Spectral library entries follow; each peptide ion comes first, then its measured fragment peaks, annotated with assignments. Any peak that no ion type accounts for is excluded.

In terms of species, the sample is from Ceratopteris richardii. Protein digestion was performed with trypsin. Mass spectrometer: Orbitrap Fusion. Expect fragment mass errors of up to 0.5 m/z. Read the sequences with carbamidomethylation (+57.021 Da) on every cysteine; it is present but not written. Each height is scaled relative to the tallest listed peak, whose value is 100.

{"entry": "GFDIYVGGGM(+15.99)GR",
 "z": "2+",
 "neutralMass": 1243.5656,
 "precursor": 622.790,
 "mz_array": [1040.42, 1013.40, 866.33, 848.29, 813.36, 812.38, 752.40, 696.33, 695.32, 650.20, 649.33, 613.56, 597.13, 596.17, 594.34, 551.15, 550.19, 533.21, 493.20, 436.11, 433.20, 405.13, 379.08, 320.21],
 "intensity_array": [7, 8, 7, 7, 18, 64, 14, 17, 48, 17, 52, 86, 13, 41, 12, 13, 100, 6, 32, 15, 12, 13, 8, 10],
 "annotation": ["y10", "b10", "b9", "b9-18", "y8 M+1", "y8", "b7", "b6 M+1", "b6", "y7 M+1", "y7", "p-18^2+", "b5 M+1", "b5", "y11^2+", "y6 M+1", "y6", "y6-17", "y5", "y4", "b4", "a4", "y3", "b3"]}
Posterior probability: 99%

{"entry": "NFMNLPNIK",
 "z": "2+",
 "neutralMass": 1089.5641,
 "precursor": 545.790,
 "mz_array": [945.53, 944.39, 830.45, 829.43, 699.42, 698.42, 621.23, 620.20, 604.25, 603.32, 584.42, 537.07, 507.11, 489.03, 472.27, 471.31, 394.15, 393.12, 262.04, 234.13],
 "intensity_array": [5, 9, 35, 100, 21, 48, 9, 29, 4, 14, 21, 48, 8, 17, 12, 67, 4, 18, 24, 27],
 "annotation": ["b8 M+1", "b8", "y7 M+1", "y7", "y6 M+1", "y6", "b5 M+1", "b5", "b5-17 M+1", "b5-17", "y5", "p-18^2+", "b4", "y8^2+ or b4-18", "y4 M+1", "y4", "b3 M+1", "b3", "b2", "a2"]}
Posterior probability: 99%

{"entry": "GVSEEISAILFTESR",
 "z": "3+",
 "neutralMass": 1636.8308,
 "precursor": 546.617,
 "mz_array": [1000.46, 999.47, 887.45, 886.42, 774.29, 773.30, 753.34, 752.37, 741.49, 732.48, 640.21, 639.26, 633.39, 624.36, 621.25, 615.39, 573.86, 512.45, 500.36, 493.23, 492.28, 491.39, 475.23, 468.89, 443.95, 433.19, 392.04, 391.17, 376.80, 320.21, 262.14],
 "intensity_array": [11, 29, 18, 36, 7, 12, 8, 23, 68, 89, 32, 100, 10, 39, 8, 33, 18, 12, 94, 14, 65, 19, 5, 4, 23, 7, 6, 36, 19, 10, 14],
 "annotation": ["b10 M+1", "b10", "b9 M+1", "b9", "b8 M+1", "b8", "y6 M+1", "y6", "y13^2+", "b14^2+", "y5 M+1", "y5", "y11^2+", "b12^2+", "y5-18", "b6 or b12-18^2+", "b11^2+", "y9^2+", "b10^2+", "y4 M+1", "y4", "b10-18^2+", "y4-17", "y8^2+", "b9^2+", "y7^2+", "y3 M+1", "y3", "y6^2+", "y5^2+", "y2"]}
Posterior probability: 99%

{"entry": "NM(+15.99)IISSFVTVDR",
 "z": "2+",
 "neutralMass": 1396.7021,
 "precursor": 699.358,
 "mz_array": [1136.62, 1090.55, 1023.61, 911.29, 910.44, 880.41, 823.53, 736.46, 690.52, 642.44, 590.04, 589.12, 490.32, 488.12, 471.31, 375.26, 262.12],
 "intensity_array": [10, 7, 17, 16, 30, 8, 10, 8, 52, 8, 19, 100, 8, 7, 13, 12, 7],
 "annotation": ["y10", "b10-18", "y9", "y8 M+1", "y8", "a8", "y7", "y6", "p-18^2+", "y11^2+", "y5 M+1", "y5", "y4", "b4", "b4-17", "b3", "b2"]}
Posterior probability: 99%

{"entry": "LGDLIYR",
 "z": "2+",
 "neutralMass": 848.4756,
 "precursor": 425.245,
 "mz_array": [737.34, 736.36, 680.38, 679.38, 565.33, 564.37, 513.40, 512.33, 452.30, 451.23, 416.34, 400.20, 399.17, 338.24, 286.15, 175.06, 171.14],
 "intensity_array": [29, 70, 43, 100, 14, 51, 9, 36, 26, 96, 69, 14, 64, 77, 36, 6, 17],
 "annotation": ["y6 M+1", "y6", "y5 M+1", "y5", "y4 M+1", "y4", "b5 M+1", "b5", "y3 M+1", "y3", "p-18^2+", "b4 M+1", "b4", "y2", "b3", "y1", "b2"]}
Posterior probability: 99%